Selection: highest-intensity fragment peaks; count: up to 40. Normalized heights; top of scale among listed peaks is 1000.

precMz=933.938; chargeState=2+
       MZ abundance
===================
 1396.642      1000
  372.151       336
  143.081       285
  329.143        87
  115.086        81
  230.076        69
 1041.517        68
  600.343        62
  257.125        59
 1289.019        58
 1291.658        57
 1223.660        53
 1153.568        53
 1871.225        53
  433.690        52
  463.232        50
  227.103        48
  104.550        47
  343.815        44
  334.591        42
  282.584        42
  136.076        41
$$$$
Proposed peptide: (carb)-VNDVPEEFMYNPLTR, probability 40%; something else, probability 60%
Explained peaks: 600.343 y_5 | 1041.517 y_8 | 1396.642 y_11 | 143.081 b_1 | 257.125 b_2 | 372.151 b_3 | 115.086 a_1 | 227.103 internal-PE | 230.076 internal-ND | 329.143 internal-NDV | 136.076 immonium Y

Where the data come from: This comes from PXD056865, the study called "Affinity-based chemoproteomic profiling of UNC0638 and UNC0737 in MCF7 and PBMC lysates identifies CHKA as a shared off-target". Sample origin: Homo sapiens. Digestion protease: trypsin. Spectra from Q Exactive. Peaks come from MaxQuant's processed lists, in which most multiply charged fragments are given as 1+.